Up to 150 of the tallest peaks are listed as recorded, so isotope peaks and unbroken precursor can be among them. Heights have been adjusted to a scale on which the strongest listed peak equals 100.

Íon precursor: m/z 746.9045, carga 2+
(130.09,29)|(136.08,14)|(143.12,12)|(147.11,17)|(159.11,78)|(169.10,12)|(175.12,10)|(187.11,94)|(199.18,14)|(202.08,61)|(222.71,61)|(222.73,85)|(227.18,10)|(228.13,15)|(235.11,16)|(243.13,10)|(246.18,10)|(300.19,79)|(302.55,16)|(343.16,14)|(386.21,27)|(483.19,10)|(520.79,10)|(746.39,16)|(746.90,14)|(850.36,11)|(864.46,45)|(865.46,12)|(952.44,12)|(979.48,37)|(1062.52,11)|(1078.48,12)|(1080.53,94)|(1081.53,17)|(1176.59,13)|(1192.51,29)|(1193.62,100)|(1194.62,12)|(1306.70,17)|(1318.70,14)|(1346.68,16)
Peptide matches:
* SVILTDFERDAVK: 99%
Calculated monoisotopic mass: 1491.7933 Da; Mass error: +0.8 ppm; Bonds covered: 8 of 12; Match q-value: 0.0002; Precursor neutral mass: 1491.794 Da
Assignments:
147.11 → y1
246.18 → y2
864.46 → y7
979.48 → y8
1080.53 → y9
1193.62 → y10
1306.70 → y11
187.11 → b2
300.19 → b3
1176.59 → b10
130.09 → y1-NH3
1062.52 → y9-H2O
169.10 → b2-H2O
159.11 → a2
746.90 → p^2
199.18 → int. IL-CO
227.18 → int. IL
865.46 → y7 13C
1081.53 → y9 13C
1194.62 → y10 13C

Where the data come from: The sample analysed here came from Cajanus cajan. Sample details: material: leaf. Protease used: trypsin. Mass spectrometer used: Q Exactive HF.